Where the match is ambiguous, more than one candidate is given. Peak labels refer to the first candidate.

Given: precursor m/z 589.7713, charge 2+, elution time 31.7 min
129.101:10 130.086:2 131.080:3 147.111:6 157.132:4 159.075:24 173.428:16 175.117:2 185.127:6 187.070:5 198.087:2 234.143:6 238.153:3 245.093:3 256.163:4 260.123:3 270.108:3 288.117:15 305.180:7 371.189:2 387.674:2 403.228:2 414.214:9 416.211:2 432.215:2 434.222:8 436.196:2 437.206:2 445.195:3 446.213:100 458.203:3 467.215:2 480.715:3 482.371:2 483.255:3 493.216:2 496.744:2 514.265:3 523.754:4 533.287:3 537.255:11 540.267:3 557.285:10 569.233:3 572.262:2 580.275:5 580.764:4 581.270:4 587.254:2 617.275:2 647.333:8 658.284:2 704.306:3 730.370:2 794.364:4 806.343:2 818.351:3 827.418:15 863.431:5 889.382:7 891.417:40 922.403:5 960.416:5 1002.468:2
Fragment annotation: 129.101 (y1-H2O) | 130.086 (y1-NH3) | 131.080 (a2) | 147.111 (y1) | 159.075 (b2) | 187.070 (GE internal) | 234.143 (y2) | 245.093 (PM(ox) internal) | 260.123 (a3) | 270.108 (b3-H2O) | 288.117 (b3) | 305.180 (y3) | 414.214 (y8-CH4SO++) | 416.211 (y4-H2O) | 434.222 (y4) | 437.206 (y8-H2O++) | 446.213 (y8++) | 458.203 (PM(ox)NV internal) | 533.287 (y5) | 580.764 (prec-H2O++) | 581.270 (prec-H2O++ iso1) | 647.333 (y6) | 658.284 (PM(ox)NVEA internal) | 730.370 (y7-CH4SO) | 794.364 (y7) | 827.418 (y8-CH4SO) | 891.417 (y8)
Best candidate: TGEPM(ox)NVEASK (almost certain, 99%)
Modified residues: oxidation on M5
Calculated monoisotopic mass: 1177.5285 Da
Matched intensity: 68%
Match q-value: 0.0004
Taxon: [Clostridium] asparagiforme
Precursor neutral mass: 1177.528 Da

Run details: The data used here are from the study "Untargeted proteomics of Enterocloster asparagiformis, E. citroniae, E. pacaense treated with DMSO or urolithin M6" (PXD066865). Experimental condition: material: cell lysate; treatment: vehicle (DMSO); time: 4 h. Proteolysis: trypsin. Spectrometer: Orbitrap Fusion.